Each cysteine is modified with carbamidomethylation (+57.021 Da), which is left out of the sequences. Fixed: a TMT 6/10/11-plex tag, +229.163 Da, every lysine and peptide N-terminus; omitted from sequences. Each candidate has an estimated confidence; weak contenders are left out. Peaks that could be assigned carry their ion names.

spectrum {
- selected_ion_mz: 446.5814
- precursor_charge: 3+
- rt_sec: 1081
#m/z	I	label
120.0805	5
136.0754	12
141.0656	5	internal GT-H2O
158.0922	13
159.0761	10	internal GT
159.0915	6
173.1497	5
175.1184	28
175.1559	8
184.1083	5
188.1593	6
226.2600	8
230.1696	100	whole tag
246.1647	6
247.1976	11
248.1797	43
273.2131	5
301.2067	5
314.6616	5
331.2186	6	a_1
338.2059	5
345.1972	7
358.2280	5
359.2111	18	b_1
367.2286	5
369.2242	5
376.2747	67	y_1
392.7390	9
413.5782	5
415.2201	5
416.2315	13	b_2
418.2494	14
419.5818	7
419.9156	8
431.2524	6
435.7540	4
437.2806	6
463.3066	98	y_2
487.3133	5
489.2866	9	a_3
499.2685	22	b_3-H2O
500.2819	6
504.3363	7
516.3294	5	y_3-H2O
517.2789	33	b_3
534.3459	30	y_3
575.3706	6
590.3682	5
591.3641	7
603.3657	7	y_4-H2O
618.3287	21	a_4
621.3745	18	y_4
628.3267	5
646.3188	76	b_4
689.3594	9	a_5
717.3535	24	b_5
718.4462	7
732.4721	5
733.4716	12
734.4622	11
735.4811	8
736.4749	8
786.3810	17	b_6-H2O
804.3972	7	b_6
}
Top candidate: EGTEASASK
Estimated confidence: 99%
Other contenders: none found
Mods: only the fixed ones
Elemental formula: C50[13C]8H98N12[15N]2O21
Mass error: -1.2 ppm
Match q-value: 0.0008
Protein's organism: Homo sapiens
Measured neutral mass: 1336.722 Da
Order taken from the database: none

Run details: The sample derives from Homo sapiens. The sample: strain: SaOS-2; material: osteosarcoma cells; tmt mix: MST4 overexpression and empty vector control, three replicates each. Digestion: trypsin. Run on Orbitrap Fusion, fragmented with HCD.